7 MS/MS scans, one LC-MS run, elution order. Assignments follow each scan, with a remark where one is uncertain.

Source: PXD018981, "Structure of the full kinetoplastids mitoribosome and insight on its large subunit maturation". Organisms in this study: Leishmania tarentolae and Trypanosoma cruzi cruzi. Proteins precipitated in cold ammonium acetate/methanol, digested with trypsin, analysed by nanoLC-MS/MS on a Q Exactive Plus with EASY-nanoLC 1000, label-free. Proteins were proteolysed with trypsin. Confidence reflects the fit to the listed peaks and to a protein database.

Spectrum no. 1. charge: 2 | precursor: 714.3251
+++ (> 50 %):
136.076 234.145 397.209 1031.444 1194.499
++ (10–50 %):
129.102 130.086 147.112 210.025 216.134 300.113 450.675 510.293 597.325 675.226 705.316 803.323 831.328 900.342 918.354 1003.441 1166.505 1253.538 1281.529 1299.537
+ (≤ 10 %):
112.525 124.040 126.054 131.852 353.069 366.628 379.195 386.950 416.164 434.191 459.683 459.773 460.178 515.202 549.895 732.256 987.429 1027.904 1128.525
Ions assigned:
y1 147.112
y2 234.145
y3 397.209
y4 510.293
y5 597.325
y11 1128.525
b2 300.113
b5 515.202
b6 675.226
b7 732.256
b7^2+ 366.628
b8 831.328
b8^2+ 416.164
b9 918.354
b9^2+ 459.683
b10 1031.444
b11 1194.499
b12 1281.529
y1-H2O 129.102
y1-NH3 130.086
y2-H2O 216.134
y3-H2O 379.195
b9-H2O 900.342
b9-H2O^2+ 450.675
a8 803.323
a10 1003.441
a11 1166.505
a12 1253.538
precursor-H2O^2+ 705.316
Y immonium 136.076
Best hit: C(pyrocam)RGTGC(cam)GVSLYSK (0.75)

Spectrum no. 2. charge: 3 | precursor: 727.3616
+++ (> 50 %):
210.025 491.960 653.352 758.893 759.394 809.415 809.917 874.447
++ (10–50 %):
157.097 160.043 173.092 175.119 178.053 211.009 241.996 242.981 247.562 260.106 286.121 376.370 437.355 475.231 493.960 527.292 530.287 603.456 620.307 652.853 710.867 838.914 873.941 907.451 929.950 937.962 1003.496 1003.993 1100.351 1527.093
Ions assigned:
y1 175.119
y5 527.292
y11^2+ 652.853
y13^2+ 758.893
y14^2+ 809.415
y15^2+ 873.941
y16^2+ 937.962
y17^2+ 1003.496
b2 173.092
b3-H2O 286.121
y11^2+ iso1 653.352
y13^2+ iso1 759.394
y14^2+ iso1 809.917
y15^2+ iso1 874.447
y17^2+ iso1 1003.993
Best hit: ATMQETPDWHGRLQPPSAR picked at isotope +2 (0.90)

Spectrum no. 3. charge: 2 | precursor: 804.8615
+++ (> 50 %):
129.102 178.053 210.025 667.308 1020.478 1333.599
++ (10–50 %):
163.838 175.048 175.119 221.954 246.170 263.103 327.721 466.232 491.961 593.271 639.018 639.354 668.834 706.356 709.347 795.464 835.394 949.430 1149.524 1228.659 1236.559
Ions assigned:
y1 175.119
y5 593.271
y6 706.356
y7 835.394
y9 1020.478
y10 1149.524
y11 1236.559
y12 1333.599
y12^2+ 667.308
Best hit: SSTPSEANEISAMER (0.99)

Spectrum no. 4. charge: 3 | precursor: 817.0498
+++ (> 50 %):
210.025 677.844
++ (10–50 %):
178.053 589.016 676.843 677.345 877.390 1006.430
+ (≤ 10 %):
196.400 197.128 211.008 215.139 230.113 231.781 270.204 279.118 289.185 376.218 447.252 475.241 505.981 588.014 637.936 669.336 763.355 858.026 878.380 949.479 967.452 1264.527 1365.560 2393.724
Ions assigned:
y3 289.185
y4 376.218
y5 447.252
y9 877.390
y10 1006.430
b2 215.139
b2-H2O 197.128
Best hit: LTAGGPGTQTTVTGAEEDGEEASAAK picked at isotope +1 (0.60)

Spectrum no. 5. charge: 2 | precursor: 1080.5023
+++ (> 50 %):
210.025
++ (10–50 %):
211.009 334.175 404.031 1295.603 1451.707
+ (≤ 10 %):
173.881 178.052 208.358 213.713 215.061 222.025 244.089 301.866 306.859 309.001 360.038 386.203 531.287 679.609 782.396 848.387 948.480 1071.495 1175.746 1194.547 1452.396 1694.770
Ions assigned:
y4 531.287
y8 948.480
y10 1194.547
y11 1295.603
y13 1451.707
y16 1694.770
b3 334.175
y3-NH3 386.203
precursor-NH3^2+ 1071.495
Best hit: YGLMGGEGVTMDSAKMQQQK picked at isotope +1 (0.90)

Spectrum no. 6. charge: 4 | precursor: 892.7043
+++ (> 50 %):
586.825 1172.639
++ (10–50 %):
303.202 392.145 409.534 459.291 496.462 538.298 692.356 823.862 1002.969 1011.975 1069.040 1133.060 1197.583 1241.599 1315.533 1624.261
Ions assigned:
y3 303.202
y5 459.291
y10^2+ 538.298
y11 1172.639
y11^2+ 586.825
b18^2+ 1011.975
b18-H2O^2+ 1002.969
Best hit: YKLHDFSKLC(cam)PPSSSSSTLQEPQFQNVGVVGK picked at isotope +3 (0.60)

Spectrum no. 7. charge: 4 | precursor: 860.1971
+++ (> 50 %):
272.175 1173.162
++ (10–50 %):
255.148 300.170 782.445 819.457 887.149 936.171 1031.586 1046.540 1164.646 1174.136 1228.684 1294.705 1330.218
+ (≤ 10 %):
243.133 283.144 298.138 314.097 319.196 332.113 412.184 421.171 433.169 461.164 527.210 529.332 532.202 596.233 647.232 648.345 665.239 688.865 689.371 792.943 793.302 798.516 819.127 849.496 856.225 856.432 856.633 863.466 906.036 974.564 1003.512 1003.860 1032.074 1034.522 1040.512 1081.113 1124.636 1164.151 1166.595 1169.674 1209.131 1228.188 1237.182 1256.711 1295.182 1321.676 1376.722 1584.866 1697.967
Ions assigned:
y3 319.196
y5 529.332
y7 798.516
y10 1169.674
y11 1256.711
y14 1584.866
y14^2+ 792.943
y15 1697.967
y15^2+ 849.496
y16^2+ 906.036
y17^2+ 974.564
y18^2+ 1031.586
y19^2+ 1081.113
y20^2+ 1124.636
y21^2+ 1173.162
y21^3+ 782.445
y22^2+ 1237.182
y23^2+ 1294.705
y23^3+ 863.466
y24^2+ 1330.218
y24^3+ 887.149
y25^3+ 936.171
y27^3+ 1003.512
y28^3+ 1046.540
b2 300.170
y21-H2O^2+ 1164.151
y21-NH3^2+ 1164.646
y22-H2O^2+ 1228.188
y22-NH3^2+ 1228.684
a2 272.175
int IE 243.133
int ADQP 412.184
int DSFA 421.171
int PSVNHI 648.345
Best hit: WIEDSFADQPSVNHIINTLSEIERLPITAK picked at isotope +1 (0.99)